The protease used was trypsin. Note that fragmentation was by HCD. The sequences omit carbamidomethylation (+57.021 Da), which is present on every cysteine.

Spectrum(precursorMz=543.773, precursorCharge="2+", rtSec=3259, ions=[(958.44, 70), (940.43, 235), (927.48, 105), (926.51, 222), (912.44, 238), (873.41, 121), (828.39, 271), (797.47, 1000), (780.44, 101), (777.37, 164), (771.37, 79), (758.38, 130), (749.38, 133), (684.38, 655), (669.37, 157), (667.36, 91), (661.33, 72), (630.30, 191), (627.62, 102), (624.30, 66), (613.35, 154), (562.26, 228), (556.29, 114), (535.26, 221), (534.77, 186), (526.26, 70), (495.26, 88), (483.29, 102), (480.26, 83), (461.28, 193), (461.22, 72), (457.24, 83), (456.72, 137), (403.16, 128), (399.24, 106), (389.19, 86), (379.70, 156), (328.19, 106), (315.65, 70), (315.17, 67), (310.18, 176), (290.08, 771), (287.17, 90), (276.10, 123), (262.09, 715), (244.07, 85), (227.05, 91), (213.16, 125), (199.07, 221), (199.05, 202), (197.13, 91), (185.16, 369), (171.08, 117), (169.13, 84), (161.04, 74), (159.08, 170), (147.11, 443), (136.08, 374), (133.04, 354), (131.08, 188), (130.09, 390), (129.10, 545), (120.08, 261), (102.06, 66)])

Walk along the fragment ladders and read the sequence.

The uncharged mass of the precursor at m/z 543.773 (2+) is 1085.531 Da.

y-ion ladder, read starting at the C-terminus, from H2O plus a proton (19.018):
y1 147.11: +128.09 = K
y2 310.18: +163.07 = Y
y3 457.24: +147.06 = F
y5 684.38: +227.14 = perhaps A + R, or L/I + N, or Q + V (order unknown)
y6 797.47: +113.09 = L/I
y7 926.51: +129.04 = E
Step from the final y ion to the whole peptide (MH+): 160.03 = C(+57.02)

b ladder from the N-terminus, baseline proton = 1.007:
b2 290.08: +289.07 = perhaps C(+57.02) + E (order unknown)
b3 403.16: +113.08 = L/I
b5 630.30: +227.14 = perhaps A + R, or L/I + N, or Q + V (order unknown)
b6 777.37: +147.07 = F
b7 940.43: +163.06 = Y
From the end of the b ladder to the whole peptide (MH+, less water): 128.10 = K

Partial sequence: CEL{227.14}FYK. Mass does not tell L from I, so L stands for either.

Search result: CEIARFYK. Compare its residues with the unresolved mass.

227.14: AR, 227.138 by calculation
The whole peptide comes to 1085.533 Da, against 1085.531 measured.

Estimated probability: 0.99
Peak assignments:
* 797.47 = y6
* 290.08 = b2
* 262.09 = a2
* 684.38 = y5
* 129.10 = y1-H2O
* 147.11 = y1
* 130.09 = y1-NH3
* 136.08 = imm. Y
* 133.04 = a1
* 120.08 = imm. F
* 912.44 = a7
* 940.43 = b7
* 926.51 = y7
* 535.26 = precursor-NH3^2+
* 630.30 = b5
* 534.77 = precursor-H2O^2+
* 310.18 = y2
* 777.37 = b6
* 749.38 = a6
* 403.16 = b3
* 399.24 = y6^2+
* 780.44 = y6-NH3
* 667.36 = y5-NH3
* 389.19 = b6^2+
* 457.24 = y3
* 315.65 = b5^2+
* 102.06 = imm. E